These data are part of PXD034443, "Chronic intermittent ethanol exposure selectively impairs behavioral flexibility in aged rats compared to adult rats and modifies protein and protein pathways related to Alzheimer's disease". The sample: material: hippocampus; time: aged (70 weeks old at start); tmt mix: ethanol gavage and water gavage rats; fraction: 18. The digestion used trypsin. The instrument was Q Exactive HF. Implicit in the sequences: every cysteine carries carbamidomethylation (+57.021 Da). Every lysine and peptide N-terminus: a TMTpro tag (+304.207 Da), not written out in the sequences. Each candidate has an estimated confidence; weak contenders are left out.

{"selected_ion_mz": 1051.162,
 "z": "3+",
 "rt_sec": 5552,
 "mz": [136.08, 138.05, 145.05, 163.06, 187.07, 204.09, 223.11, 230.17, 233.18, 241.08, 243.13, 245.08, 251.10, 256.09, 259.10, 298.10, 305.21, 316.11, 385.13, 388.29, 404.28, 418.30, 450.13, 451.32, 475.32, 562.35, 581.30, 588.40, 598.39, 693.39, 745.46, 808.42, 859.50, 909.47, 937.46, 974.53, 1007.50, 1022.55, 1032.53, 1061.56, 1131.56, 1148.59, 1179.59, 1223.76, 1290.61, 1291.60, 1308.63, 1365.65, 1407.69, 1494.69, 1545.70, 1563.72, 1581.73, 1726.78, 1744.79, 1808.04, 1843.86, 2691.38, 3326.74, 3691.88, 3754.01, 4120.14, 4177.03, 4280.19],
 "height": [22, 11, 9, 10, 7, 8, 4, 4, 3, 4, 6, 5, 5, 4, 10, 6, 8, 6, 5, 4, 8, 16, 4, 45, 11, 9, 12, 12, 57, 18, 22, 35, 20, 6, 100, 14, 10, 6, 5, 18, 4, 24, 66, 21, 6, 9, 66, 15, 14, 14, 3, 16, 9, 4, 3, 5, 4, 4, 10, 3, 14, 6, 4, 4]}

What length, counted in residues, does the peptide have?
22 residues long.

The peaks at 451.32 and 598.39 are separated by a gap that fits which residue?
The residue mass of phenylalanine (F) is 147.07, which matches the gap of 147.07.

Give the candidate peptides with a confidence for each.
IGSMDELEEGESYVCSSDNFFK
Reliability: very strong

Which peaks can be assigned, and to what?
immonium Y 136.08
int EG 187.07
int SY-28 223.11
int EL 243.13
int DE 245.08
int SY 251.10
int EEG-18 298.10
cleaved tag 305.21
int EEG 316.11
b1 418.30
int CSSD 450.13
y1 451.32
b2 475.32
b3 562.35
y2 598.39
b4 693.39
y3 745.46
b5 808.42
y4 859.50
a6 909.47
b6 937.46
y5 974.53
b7-18 1032.53
y6 1061.56
y7-17 1131.56
y7 1148.59
b8 1179.59
b9-18 1290.61
y8-17 1291.60
b9 1308.63
b10 1365.65
y9 1407.69
b11 1494.69
b12-18 1563.72
b12 1581.73
b13-18 1726.78
b13 1744.79
b14 1843.86